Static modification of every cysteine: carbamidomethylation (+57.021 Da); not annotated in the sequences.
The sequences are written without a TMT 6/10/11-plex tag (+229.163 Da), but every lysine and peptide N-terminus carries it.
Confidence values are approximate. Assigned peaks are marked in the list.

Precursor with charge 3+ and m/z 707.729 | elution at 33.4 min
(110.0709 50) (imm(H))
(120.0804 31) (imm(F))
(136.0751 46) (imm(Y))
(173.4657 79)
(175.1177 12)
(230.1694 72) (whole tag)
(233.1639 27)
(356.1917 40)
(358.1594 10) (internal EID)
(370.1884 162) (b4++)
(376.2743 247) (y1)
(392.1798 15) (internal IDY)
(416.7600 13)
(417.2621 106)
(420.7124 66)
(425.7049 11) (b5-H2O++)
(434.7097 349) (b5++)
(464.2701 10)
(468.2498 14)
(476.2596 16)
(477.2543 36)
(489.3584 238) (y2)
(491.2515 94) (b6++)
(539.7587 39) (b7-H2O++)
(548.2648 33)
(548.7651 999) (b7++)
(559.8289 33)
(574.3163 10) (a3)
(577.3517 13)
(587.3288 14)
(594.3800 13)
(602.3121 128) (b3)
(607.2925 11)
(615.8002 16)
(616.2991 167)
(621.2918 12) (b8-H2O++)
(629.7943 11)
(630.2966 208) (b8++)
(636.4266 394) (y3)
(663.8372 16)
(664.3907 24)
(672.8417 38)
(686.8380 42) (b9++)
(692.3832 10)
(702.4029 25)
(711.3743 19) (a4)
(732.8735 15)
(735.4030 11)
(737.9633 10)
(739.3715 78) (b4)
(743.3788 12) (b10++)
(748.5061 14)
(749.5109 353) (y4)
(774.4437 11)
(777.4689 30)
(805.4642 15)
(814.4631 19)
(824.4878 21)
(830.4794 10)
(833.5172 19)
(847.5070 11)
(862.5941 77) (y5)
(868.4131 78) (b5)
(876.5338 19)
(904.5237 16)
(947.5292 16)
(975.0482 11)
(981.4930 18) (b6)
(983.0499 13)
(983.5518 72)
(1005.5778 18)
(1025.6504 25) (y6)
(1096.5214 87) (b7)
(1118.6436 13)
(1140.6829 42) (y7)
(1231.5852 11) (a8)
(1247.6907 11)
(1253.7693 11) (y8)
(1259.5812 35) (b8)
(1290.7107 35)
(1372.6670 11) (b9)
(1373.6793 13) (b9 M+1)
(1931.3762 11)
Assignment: WGEHEIDYILFIK - 99%
Modifications: only the fixed ones
Molecular formula: C97[13C]8H155N19[15N]2O25
Calculated monoisotopic mass: 2120.1712 Da
Source protein: isopentenyl-diphosphate Delta-isomerase (CTHT_0033420, G0S5S2)
Location: 172-184
Taxon: Chaetomium thermophilum
Precursor neutral mass: 2120.165 Da
Order taken from the database: W1-E3

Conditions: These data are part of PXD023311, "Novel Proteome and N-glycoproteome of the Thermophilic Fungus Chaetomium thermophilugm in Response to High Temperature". The specimen is from Thermochaetoides thermophila. Sample details: strain: CGMCC 3.17990; material: mycelium; medium: CCM medium; time: 3 days growth; temperature: 30, 50 and 55 °C mixed in one TMT set; fraction: 6. Cleaved with trypsin. For these measurements the instrument was Q Exactive Plus and fragmentation was done by HCD.